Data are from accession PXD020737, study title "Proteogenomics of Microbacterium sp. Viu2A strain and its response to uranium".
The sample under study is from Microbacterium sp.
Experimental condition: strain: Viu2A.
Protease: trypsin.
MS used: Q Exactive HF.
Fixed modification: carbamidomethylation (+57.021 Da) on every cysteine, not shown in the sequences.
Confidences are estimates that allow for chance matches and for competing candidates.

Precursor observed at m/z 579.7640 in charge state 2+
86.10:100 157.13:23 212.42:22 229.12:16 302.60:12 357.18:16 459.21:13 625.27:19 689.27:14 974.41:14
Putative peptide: GAIDIDDHM(ox)R (prob. 0.90)
Formula: C46H75N15O18S
Theoretical neutral mass: 1157.5135 Da
Error: -0.1 ppm
Intensity explained: 71%
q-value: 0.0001
Observed mass: 1157.513 Da
Order taken from the database: G1-D4, H8-R10
Fragment matches:
459.21,y3
689.27,y5
357.18,b4
625.27,y5-CH4SO
229.12,int ID
86.10,imm. L/I